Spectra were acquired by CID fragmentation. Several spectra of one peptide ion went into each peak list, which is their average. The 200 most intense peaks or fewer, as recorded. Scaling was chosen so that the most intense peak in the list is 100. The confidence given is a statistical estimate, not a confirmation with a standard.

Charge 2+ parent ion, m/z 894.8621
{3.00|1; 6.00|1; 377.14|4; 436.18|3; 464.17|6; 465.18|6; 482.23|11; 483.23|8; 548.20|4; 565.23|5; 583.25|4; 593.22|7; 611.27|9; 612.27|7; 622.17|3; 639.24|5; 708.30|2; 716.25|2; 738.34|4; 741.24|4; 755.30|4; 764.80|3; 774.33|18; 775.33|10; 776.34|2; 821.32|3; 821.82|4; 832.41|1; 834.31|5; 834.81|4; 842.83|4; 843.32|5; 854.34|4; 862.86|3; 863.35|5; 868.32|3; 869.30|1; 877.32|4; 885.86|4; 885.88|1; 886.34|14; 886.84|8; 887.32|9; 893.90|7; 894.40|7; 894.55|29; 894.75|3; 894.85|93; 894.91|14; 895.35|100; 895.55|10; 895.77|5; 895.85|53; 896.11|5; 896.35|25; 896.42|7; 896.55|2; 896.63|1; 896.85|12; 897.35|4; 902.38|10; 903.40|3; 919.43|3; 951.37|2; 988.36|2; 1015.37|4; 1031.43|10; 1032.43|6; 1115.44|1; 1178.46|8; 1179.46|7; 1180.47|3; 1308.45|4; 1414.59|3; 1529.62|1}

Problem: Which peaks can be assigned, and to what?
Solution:
m/z 377.14: b3
m/z 436.18: a4
m/z 464.17: b4
m/z 482.23: y4
m/z 593.22: b5-H2O
m/z 611.27: y5
m/z 612.27: y5 M+1
m/z 741.24: b6-NH3
m/z 755.30: y12-H2O++
m/z 774.33: y6
m/z 775.33: y6 M+1
m/z 776.34: y6 M+2
m/z 821.32: y13++
m/z 821.82: y13++ M+1
m/z 862.86: precursor-CH4SO++
m/z 863.35: precursor-CH4SO++ M+1
m/z 869.30: b7-H2O
m/z 885.86: precursor-H2O++
m/z 886.34: precursor-NH3++
m/z 886.84: precursor-NH3++ M+1
m/z 887.32: b7
m/z 894.85: precursor++
m/z 895.35: precursor++ M+1
m/z 895.85: precursor++ M+2
m/z 896.35: precursor++ M+3
m/z 902.38: y7
m/z 903.40: y7 M+1
m/z 951.37: b8-CH4SO
m/z 1015.37: b8
m/z 1031.43: y8
m/z 1032.43: y8 M+1
m/z 1178.46: b9
m/z 1179.46: b9 M+1
m/z 1180.47: b9 M+2

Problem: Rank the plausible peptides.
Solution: FNDSFM[+15.9949]EQYEGYSR
Certainty: near certain